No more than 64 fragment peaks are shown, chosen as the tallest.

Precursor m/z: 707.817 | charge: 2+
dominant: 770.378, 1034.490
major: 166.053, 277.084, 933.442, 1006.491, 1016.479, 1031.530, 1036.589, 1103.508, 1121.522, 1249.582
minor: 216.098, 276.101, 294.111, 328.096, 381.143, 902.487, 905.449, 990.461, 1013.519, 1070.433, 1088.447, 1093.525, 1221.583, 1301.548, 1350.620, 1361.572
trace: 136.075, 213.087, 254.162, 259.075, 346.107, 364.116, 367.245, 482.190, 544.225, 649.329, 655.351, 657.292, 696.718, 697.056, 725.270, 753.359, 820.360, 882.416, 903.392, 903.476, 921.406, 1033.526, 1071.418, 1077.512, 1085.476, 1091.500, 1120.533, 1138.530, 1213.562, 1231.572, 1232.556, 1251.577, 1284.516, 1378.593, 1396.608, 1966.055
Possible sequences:
1. IPRSSNDYTSQM[+15.9949] (99%)
PTMs: oxidation on M12; Cleavages seen: 8 of 11; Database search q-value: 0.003; Protein: Protein phosphatase EYA3 (EYA3, Q99504); Measured neutral mass: 1413.619 Da; Residues whose order the peaks leave open: P2-R3, S4-N6
Assignments:
- 1034.490: b9
- 770.378: b7
- 166.053: y1
- 933.442: b8
- 1249.582: b11
- 1121.522: b10
- 1103.508: b10-H2O
- 1016.479: b9-H2O
- 277.084: y2-NH3
- 1006.491: a9
- 1221.583: a11
- 381.143: y3
- 276.101: y2-H2O
- 294.111: y2
- 216.098: internal SQ
- 1093.525: a10
- 905.449: a8
- 1301.548: y11
- 482.190: y4
- 1231.572: b11-H2O
- 655.351: b6
- 657.292: internal PRSSND
- 136.075: imm. Y
- 1232.556: b11-NH3
- 367.245: b3
- 364.116: y3-NH3
- 254.162: internal PR
- 1284.516: y11-NH3

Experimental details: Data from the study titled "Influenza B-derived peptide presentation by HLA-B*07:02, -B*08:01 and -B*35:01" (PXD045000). Sample: Homo sapiens. Recorded for this sample: strain: C1R.B*07:02; material: B-lymphoblastoid cells; genotype: transfected with HLA-B*07:02; treatment: uninfected; extract: HLA class I peptides immunopurified with W6/32 antibody; fraction: pool 9. The peptides under study were measured in the absence of a protease digestion step. The data come from Q Exactive.